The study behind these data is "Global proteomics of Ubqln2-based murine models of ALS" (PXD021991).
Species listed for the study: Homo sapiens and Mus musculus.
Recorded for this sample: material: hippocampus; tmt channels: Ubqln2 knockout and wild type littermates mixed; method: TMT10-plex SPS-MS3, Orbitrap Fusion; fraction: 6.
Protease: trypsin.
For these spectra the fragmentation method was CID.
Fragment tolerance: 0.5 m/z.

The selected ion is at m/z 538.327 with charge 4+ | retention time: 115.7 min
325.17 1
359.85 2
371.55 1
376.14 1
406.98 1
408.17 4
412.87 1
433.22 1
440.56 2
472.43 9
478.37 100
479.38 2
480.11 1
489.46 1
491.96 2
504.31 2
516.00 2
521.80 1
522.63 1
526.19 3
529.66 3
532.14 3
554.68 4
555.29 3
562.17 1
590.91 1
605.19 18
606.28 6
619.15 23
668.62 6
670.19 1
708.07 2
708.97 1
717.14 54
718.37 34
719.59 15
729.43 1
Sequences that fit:
* (tmt)-DFLIPVQTQHPIRK(tmt) (0.99)
PTMs: a TMT 6/10/11-plex tag on the N-terminus and a TMT 6/10/11-plex tag on K14
Calculated monoisotopic mass: 2149.2777 Da
Termini: one end was not made by the enzyme
Annotation: y10+++ = 478.37; y6++ = 504.31; y11+++ = 516.00; y2 = 532.14; y7++ = 554.68; b3 = 605.19; b3 isotope = 606.28; y8++ = 619.15; y10++ = 717.14